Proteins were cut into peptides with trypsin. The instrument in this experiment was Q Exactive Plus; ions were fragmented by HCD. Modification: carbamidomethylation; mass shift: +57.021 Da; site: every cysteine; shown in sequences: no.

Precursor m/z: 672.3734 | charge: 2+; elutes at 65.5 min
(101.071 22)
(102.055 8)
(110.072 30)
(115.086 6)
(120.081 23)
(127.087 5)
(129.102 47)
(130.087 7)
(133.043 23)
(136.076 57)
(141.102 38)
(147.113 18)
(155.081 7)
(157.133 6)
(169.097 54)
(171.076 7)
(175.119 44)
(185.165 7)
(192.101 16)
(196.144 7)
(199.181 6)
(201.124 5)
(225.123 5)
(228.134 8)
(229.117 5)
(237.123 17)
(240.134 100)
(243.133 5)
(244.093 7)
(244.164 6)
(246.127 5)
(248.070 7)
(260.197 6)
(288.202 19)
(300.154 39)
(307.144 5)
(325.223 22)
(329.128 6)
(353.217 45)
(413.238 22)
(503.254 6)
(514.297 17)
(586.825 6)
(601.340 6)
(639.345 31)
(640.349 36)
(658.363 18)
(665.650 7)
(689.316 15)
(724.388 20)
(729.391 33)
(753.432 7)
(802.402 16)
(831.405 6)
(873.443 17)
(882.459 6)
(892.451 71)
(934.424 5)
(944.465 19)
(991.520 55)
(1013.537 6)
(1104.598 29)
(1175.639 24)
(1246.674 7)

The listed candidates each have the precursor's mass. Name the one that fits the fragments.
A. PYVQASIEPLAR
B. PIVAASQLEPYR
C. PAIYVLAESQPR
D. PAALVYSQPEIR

D, sequence PAALVYSQPEIR. In terms of matched b and y ions, the counts are 2 for A, 3 for B, 4 for C and 12 for D.

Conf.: confident
Ions assigned: imm Q at 101.071, imm E at 102.055, imm Y at 136.076, a2 at 141.102, b2 at 169.097, y1 at 175.119, int. EI-H2O at 225.123, b3 at 240.134, int. EI at 243.133, y2 at 288.202, a4 at 325.223, b4 at 353.217, y4 at 514.297, y6 at 729.391, y7 at 892.451, y8 at 991.520, y9 at 1104.598, y10 at 1175.639, y11 at 1246.674